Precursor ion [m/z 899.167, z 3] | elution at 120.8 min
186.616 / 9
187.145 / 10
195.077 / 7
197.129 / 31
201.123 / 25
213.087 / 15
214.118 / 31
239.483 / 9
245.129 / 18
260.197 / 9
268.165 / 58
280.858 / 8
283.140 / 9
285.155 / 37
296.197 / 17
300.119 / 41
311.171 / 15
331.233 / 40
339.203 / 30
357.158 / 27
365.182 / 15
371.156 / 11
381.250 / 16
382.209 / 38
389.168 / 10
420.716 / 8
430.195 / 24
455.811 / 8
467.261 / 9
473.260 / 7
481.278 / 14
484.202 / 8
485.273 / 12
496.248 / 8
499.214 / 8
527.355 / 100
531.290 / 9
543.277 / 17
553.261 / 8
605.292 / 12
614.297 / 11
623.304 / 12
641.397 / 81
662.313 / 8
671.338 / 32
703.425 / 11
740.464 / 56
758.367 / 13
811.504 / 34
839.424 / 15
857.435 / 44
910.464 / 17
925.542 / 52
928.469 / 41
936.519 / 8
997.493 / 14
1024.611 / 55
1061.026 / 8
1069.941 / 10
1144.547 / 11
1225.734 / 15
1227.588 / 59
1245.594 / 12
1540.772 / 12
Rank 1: [+57.0215]-DKEIQSVASETLISIVNAVNPVAIK [40%] / D[+57.0215]KEIQSVASETLISIVNAVNPVAIK [10%] / DKE[+57.0215]IQSVASETLISIVNAVNPVAIK [10%] / DK[+57.0215]EIQSVASETLISIVNAVNPVAIK [5%] / anything else [35%]
Too few site-determining ions to place the modification firmly.
Observed mass: 2694.479 Da
Assigned peaks (first sequence):
  527.355 y5
  641.397 y6
  1227.588 b11-H2O
  268.165 PVA internal
  740.464 y7
  1024.611 y10
  925.542 y9
  857.435 b7
  928.469 b8
  331.233 y3
  382.209 AVNP internal
  285.155 VNA internal
  811.504 y8
  671.338 b5
  214.118 VN internal
  197.129 PV internal
  201.123 IS internal
  430.195 b3
  910.464 b8-H2O
  543.277 b4
  381.250 PVAI internal
  311.171 VNP internal
  839.424 b7-H2O
  997.493 b9-H2O
  758.367 b6
  623.304 b11++
  1540.772 b14-H2O
  1245.594 b11
  1144.547 b10
  614.297 b11-H2O++
  389.168 ASET internal
  283.140 b2-H2O
  260.197 y2

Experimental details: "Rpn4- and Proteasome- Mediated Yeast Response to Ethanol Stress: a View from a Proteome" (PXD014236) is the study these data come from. The specimen is from Saccharomyces cerevisiae. Sample details: medium: YPD. Digestion was done with trypsin. MS/MS acquired on Q Exactive HF.